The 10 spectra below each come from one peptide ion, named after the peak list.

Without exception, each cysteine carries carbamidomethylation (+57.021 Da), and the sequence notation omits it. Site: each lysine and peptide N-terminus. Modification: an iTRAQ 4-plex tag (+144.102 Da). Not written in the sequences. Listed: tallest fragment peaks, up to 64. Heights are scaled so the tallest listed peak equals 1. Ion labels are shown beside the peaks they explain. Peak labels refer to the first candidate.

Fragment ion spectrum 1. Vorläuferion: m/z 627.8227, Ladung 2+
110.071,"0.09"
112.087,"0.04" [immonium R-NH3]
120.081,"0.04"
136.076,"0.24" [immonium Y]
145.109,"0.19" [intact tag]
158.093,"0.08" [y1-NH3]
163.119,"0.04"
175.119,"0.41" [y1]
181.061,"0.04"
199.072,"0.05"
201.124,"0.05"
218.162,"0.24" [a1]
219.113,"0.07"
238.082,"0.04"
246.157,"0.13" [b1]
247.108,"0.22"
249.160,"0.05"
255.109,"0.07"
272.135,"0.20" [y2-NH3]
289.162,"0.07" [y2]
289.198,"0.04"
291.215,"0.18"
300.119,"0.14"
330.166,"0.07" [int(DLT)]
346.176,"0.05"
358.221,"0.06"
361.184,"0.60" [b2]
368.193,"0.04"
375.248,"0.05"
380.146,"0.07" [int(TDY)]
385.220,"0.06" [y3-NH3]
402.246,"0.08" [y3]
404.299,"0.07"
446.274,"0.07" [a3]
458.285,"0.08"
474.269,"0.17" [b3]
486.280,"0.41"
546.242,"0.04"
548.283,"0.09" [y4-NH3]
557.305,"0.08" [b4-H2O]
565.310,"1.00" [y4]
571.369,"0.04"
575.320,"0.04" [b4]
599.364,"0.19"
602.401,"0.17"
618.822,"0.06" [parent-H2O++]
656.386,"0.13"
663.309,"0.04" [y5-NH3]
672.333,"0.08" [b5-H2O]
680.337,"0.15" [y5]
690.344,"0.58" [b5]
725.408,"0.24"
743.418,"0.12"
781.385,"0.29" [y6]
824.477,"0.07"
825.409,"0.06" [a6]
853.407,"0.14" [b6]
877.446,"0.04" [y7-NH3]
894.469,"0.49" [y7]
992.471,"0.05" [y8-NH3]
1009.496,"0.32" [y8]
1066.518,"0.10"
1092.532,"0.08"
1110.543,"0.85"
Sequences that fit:
  TDLTDYLNR [99%]
PTMs: only the fixed ones; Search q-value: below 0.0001

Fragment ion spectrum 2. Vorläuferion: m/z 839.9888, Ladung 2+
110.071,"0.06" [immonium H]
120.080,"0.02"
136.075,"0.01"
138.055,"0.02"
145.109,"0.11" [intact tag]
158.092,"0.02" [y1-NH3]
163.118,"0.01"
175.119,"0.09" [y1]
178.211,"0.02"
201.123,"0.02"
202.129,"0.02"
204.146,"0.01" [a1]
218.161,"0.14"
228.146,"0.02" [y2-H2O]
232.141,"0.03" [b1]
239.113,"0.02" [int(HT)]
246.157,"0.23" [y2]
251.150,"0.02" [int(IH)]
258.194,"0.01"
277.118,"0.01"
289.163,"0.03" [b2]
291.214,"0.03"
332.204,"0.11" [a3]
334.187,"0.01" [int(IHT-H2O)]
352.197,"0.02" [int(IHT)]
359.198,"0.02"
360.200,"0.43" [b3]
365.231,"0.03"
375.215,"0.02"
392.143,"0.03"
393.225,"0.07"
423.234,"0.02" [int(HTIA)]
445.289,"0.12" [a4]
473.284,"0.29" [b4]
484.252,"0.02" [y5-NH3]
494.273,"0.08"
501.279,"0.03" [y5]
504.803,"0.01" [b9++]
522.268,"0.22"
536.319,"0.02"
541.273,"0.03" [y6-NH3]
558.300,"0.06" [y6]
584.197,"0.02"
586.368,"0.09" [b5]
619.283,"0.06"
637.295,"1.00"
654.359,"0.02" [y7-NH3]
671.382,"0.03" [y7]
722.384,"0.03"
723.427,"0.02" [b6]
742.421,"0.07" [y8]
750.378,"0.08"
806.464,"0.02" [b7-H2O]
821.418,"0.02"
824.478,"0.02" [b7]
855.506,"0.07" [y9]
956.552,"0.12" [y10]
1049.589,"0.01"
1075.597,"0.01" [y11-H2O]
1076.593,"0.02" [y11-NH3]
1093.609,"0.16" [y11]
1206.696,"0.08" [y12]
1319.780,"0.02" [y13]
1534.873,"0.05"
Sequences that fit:
  SGAIIHTIALGPSAAR [99%]
PTMs: only the fixed ones; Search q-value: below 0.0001

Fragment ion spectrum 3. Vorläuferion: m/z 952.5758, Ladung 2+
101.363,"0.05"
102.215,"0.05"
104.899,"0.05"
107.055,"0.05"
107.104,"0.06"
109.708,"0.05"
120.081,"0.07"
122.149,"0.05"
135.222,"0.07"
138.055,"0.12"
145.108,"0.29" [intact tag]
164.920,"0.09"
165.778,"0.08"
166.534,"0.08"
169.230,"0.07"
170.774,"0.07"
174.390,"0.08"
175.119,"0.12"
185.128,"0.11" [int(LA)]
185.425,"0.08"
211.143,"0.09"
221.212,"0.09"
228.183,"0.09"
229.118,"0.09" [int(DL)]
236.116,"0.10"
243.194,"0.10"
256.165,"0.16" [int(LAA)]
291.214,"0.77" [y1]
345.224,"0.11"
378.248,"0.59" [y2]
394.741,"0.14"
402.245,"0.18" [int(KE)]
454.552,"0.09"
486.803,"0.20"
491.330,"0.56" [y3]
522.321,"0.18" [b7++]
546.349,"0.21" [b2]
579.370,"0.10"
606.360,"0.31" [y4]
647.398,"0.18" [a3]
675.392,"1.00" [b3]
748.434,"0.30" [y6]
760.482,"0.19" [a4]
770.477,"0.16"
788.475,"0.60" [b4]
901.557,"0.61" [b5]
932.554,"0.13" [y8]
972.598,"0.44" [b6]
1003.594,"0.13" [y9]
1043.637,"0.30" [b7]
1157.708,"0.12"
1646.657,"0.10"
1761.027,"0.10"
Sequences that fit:
  EKEILAAIAADLSK [99%]
PTMs: only the fixed ones; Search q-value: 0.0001

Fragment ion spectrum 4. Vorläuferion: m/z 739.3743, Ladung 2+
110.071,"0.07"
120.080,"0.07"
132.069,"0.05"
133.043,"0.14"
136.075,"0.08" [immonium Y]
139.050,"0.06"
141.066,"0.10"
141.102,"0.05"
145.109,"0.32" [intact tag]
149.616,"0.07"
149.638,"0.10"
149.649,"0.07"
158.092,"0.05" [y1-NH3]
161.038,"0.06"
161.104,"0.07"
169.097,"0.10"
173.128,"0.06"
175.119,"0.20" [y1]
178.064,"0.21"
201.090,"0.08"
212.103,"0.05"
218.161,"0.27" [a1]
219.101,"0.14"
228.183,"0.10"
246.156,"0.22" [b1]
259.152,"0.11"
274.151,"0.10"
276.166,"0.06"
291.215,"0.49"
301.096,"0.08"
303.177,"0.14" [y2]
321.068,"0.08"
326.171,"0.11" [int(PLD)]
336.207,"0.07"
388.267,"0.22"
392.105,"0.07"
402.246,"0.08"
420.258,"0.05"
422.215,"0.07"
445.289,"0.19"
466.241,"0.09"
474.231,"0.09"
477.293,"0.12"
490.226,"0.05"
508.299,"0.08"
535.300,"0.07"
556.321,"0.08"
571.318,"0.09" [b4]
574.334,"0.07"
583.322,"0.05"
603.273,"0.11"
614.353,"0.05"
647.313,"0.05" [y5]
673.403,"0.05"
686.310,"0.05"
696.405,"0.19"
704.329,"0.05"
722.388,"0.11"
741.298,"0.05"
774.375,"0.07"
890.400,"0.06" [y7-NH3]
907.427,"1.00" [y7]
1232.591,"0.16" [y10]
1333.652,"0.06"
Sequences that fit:
  TPLDPYSQEQR [99%]
PTMs: only the fixed ones; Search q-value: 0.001

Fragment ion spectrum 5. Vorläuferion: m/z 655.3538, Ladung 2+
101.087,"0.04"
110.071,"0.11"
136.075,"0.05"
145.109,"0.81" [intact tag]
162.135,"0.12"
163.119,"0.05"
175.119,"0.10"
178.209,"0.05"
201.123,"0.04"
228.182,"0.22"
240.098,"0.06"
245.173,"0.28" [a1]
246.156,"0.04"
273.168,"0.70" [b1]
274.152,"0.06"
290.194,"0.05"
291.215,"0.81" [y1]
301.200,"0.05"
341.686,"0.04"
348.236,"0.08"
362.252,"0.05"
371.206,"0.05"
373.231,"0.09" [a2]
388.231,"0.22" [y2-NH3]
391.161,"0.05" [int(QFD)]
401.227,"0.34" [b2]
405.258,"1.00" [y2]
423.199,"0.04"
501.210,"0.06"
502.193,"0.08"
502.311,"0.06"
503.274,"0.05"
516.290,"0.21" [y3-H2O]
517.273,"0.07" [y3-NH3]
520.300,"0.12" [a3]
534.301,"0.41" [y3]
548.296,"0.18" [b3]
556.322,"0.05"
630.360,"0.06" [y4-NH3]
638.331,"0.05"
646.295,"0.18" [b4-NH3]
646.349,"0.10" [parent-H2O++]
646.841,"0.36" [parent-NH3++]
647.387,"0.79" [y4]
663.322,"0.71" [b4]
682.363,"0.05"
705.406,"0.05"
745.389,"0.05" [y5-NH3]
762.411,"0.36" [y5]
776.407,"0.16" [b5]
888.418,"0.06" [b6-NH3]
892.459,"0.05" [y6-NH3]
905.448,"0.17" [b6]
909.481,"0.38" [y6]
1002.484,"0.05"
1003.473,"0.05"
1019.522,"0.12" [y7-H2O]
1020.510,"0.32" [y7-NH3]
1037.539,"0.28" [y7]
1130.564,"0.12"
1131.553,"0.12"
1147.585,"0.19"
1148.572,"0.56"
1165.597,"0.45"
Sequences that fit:
  QQFDLENK [99%]
PTMs: only the fixed ones; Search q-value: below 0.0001

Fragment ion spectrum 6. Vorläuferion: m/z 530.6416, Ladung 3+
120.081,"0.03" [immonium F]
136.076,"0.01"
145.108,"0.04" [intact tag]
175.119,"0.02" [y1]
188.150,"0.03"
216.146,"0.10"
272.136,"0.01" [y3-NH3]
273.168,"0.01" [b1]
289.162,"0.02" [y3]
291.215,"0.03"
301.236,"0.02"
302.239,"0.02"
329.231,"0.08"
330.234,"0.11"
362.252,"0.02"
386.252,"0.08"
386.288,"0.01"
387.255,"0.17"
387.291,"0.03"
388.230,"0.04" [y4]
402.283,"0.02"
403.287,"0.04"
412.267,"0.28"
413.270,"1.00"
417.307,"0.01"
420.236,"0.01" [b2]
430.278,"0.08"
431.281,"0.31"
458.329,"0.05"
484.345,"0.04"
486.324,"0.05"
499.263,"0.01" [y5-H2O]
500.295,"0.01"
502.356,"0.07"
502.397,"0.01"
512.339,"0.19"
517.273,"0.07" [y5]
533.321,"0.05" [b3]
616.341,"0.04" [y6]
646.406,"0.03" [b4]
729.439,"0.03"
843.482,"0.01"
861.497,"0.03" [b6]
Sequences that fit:
  QFLLTNLVEVGGR [90%]
PTMs: only the fixed ones; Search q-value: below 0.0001

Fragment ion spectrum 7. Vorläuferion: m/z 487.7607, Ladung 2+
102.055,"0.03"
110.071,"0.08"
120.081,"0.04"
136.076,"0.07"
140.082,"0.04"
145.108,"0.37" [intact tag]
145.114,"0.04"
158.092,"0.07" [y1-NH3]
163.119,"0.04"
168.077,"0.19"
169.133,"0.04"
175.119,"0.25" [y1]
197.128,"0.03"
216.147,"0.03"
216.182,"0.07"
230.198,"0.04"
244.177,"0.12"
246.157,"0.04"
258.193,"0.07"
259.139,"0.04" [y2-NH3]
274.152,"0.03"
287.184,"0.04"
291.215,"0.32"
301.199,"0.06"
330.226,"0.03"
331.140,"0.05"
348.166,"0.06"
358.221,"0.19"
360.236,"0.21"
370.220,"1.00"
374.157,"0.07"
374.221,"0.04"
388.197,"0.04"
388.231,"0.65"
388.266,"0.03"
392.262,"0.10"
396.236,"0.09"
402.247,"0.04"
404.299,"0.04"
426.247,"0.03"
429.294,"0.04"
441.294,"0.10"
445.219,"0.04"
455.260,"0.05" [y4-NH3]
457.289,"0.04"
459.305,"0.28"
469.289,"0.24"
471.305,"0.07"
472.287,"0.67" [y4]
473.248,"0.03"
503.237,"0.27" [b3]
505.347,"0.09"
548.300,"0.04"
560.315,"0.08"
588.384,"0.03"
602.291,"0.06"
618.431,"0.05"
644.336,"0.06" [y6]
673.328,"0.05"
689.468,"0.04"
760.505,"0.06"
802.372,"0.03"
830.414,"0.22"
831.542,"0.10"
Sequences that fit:
  WGDPVTR [85%]
PTMs: only the fixed ones; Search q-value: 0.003

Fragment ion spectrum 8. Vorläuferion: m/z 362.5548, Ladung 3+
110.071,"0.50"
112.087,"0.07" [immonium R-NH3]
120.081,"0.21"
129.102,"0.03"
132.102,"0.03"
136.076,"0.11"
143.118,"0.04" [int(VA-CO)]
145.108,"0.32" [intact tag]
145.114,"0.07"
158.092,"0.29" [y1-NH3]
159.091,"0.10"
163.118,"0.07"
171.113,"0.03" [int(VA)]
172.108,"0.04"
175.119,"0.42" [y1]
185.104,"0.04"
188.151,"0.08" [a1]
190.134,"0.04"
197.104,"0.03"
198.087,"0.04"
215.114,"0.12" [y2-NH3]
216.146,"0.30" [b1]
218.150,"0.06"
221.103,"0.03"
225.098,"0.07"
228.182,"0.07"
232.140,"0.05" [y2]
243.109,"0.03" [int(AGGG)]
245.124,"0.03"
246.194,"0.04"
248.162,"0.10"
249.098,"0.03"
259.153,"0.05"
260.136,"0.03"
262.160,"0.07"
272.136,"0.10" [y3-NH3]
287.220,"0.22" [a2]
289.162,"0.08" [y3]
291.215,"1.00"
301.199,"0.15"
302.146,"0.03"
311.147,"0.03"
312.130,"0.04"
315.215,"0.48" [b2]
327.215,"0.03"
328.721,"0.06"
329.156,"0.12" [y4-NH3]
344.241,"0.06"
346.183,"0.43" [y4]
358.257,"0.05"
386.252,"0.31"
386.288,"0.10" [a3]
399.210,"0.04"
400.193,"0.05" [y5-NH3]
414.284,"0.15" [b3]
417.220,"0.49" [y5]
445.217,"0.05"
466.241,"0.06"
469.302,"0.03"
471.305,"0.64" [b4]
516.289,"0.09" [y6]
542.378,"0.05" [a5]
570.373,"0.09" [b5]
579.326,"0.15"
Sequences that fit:
  AVVGVVAGGGR [99%]
PTMs: only the fixed ones; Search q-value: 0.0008

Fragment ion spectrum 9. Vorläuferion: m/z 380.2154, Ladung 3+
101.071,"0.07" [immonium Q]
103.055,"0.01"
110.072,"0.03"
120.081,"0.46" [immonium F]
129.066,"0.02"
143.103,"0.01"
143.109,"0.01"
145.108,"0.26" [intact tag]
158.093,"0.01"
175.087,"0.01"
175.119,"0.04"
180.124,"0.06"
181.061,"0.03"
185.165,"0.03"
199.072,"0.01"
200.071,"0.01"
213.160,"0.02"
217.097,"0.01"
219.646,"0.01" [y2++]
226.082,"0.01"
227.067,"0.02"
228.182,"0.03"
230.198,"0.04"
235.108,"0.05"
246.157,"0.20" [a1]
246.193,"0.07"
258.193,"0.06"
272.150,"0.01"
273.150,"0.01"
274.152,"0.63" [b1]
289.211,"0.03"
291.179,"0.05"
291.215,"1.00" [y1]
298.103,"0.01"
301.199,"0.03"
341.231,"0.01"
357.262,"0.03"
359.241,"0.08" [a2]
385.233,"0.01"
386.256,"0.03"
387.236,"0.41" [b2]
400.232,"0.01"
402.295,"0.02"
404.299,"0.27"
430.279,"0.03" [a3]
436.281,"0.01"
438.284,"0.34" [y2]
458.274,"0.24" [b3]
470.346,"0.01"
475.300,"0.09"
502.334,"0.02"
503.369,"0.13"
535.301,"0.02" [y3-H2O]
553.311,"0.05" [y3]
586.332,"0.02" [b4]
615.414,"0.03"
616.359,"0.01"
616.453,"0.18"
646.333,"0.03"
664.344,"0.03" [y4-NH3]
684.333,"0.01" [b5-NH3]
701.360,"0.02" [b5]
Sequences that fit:
  EIAQDFK [99%]
PTMs: only the fixed ones; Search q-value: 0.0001

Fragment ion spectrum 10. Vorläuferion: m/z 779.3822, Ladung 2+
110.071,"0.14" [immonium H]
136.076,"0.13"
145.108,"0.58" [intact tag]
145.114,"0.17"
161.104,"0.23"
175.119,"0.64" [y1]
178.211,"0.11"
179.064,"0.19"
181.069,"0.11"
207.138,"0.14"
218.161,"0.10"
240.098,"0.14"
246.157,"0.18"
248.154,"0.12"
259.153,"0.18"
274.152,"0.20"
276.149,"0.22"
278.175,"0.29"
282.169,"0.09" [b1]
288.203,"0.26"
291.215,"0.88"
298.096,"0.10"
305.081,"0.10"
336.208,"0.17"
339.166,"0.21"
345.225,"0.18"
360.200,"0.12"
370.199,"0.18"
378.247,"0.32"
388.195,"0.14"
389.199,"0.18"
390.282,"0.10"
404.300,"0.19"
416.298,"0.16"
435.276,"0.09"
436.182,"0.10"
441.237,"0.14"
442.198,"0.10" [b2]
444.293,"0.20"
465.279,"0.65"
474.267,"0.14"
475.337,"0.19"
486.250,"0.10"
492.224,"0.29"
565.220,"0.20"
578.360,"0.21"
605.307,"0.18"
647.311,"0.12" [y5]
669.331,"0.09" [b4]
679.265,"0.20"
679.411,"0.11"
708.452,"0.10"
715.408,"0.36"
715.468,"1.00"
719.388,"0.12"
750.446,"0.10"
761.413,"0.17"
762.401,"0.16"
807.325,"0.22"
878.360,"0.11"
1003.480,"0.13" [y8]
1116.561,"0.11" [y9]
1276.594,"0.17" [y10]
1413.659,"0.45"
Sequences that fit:
  HCINLENETQR [90%]
PTMs: only the fixed ones; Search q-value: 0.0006

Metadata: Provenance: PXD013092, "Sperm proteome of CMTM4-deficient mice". The sample originates from Mus musculus. Recorded for this sample: material: sperm; itraq mix: Cmtm4 knockout and wild type. Proteins were digested with trypsin. MS instrument: Q Exactive.